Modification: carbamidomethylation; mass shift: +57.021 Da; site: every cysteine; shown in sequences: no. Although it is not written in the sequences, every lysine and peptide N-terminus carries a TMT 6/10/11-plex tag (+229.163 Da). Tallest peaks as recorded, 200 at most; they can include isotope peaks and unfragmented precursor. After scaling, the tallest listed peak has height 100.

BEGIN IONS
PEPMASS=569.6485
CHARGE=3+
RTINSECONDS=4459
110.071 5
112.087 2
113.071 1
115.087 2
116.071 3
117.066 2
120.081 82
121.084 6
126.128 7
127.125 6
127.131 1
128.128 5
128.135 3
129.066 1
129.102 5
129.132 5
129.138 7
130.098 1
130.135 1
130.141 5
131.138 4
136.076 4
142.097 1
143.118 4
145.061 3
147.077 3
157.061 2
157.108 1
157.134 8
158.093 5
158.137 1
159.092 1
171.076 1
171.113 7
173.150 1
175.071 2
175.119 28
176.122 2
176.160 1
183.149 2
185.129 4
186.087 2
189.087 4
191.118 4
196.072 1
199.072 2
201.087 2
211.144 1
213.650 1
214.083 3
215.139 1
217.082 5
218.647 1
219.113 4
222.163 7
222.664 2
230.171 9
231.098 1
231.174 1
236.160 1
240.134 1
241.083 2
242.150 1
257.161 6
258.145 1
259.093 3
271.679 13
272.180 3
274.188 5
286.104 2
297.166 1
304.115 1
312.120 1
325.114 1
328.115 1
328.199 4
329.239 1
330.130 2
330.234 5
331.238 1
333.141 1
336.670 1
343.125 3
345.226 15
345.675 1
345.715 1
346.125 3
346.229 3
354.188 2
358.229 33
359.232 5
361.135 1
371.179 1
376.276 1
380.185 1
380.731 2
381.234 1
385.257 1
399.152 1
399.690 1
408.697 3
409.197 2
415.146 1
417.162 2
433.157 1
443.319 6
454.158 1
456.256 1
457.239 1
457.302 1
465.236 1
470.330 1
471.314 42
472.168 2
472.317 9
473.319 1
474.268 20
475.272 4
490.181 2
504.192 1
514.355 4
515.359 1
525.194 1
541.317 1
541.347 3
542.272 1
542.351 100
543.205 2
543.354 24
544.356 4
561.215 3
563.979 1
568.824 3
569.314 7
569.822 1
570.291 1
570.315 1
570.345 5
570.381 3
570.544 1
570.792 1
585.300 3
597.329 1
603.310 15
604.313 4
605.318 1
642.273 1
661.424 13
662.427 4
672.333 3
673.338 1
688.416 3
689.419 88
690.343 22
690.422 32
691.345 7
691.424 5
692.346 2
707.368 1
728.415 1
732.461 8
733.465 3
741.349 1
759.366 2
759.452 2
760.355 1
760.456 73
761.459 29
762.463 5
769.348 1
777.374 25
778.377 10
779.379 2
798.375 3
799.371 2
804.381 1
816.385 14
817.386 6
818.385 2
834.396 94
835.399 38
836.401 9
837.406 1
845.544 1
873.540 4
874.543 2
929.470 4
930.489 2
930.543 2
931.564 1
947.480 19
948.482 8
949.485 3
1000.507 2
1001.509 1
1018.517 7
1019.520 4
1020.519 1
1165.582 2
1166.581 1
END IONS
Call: QIAFALGSSEEAVR, very high
PTMs: only the fixed ones
Chemical formula: C72[13C]4H124N19[15N]O24
Precursor error: +2.0 ppm
Share of listed intensity explained: 89%
Bonds covered: 13 of 13
Ion assignments: 542.351 (b3), 834.396 (y8), 689.419 (b4), 120.081 (immonium F), 760.456 (b5), 471.314 (b2), 835.399 (y8+i), 358.229 (b1), 690.422 (b4+i), 761.459 (b5+i), 175.119 (y1), 777.374 (y7), 543.354 (b3+i), 690.343 (y6), 474.268 (y4), 947.480 (y9), 345.226 (y3), 603.310 (y5), 816.385 (y8-H2O), 661.424 (a4), 778.377 (y7+i), 472.317 (b2+i), 230.171 (whole tag), 836.401 (y8+2i), 157.134 (internal-IA-CO), 732.461 (a5), 948.482 (y9+i), 1018.517 (y10), 691.345 (y6+i), 126.128 (tag reporter), 129.138 (tag reporter), 171.113 (internal-LG), 817.386 (y8-H2O+i), 121.084 (immonium F+i), 127.125 (tag reporter), 257.161 (y2-NH3), 443.319 (a2), 274.188 (y2), 691.424 (b4+2i), 129.132 (tag reporter), 359.232 (b1+i), 762.463 (b5+2i), 217.082 (internal-SE), 128.128 (tag reporter), 330.234 (a1), 158.093 (y1-NH3), 130.141 (tag reporter), 514.355 (a3), 475.272 (y4+i), 929.470 (y9-H2O), 662.427 (a4+i), 143.118 (internal-LG-CO), 604.313 (y5+i), 131.138 (tag reporter), 185.129 (internal-IA), 873.540 (b6), 328.199 (y3-NH3), 191.118 (internal-AF-CO), 1019.520 (y10+i), 544.356 (b3+2i), 189.087 (internal-SE-CO), 219.113 (internal-AF), 128.135 (tag reporter), 346.125 (internal-SEE), 408.697 (y8-H2O^2), 145.061 (internal-GS), 733.465 (a5+i), 585.300 (y5-H2O), 259.093 (internal-EE), 672.333 (y6-H2O), 949.485 (y9+2i), 147.077 (internal-SS-CO), 759.366 (y7-H2O), 417.162 (internal-SEEA), 779.379 (y7+2i), 157.061 (internal-SS-H2O), 112.087 (immonium R-NH3), 175.071 (internal-SS), 930.489 (y9-H2O+i), 117.066 (internal-GS-CO), 874.543 (b6+i), 199.072 (internal-SE-H2O), 201.087 (internal-EA), 818.385 (y8-H2O+2i), 1000.507 (y10-H2O), 1165.582 (y11), 330.130 (internal-EEA), 176.122 (y1+i), 286.104 (internal-SSE-H2O), 692.346 (y6+2i), 409.197 (y8-H2O^2+i), 241.083 (internal-EE-H2O), 457.239 (y4-NH3), 361.135 (internal-GSSE), 465.236 (y9-H2O^2), 130.135 (tag reporter), 673.338 (y6-H2O+i), 380.185 (y7-H2O^2), 456.256 (y4-H2O), 258.145 (internal-LGS), 240.134 (internal-LGS-H2O), 1020.519 (y10+2i), 312.120 (internal-EEA-H2O), 433.157 (internal-SSEE), 473.319 (b2+2i), 231.174 (whole tag+i), 760.355 (y7-NH3), 1001.509 (y10-H2O+i), 304.115 (internal-SSE), 515.359 (a3+i), 242.150 (internal-ALG), 605.318 (y5+2i), 157.108 (y1-H2O), 345.675 (y6^2), 328.115 (internal-SEE-H2O), 845.544 (a6), 331.238 (a1+i), 336.670 (y6-H2O^2), 127.131 (tag reporter), 158.137 (internal-IA-CO+i), 231.098 (internal-EE-CO), 837.406 (y8+3i), 1166.581 (y11+i)

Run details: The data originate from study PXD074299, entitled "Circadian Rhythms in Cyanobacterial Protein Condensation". This sample is of Synechococcus elongatus PCC 7942 = FACHB-805 origin. Conditions of this sample: strain: PCC 7942; time: dawn; extract: insoluble pellet fraction. The protease used was trypsin. The fragmentation method was HCD, and the measurements were made on Orbitrap Fusion Lumos.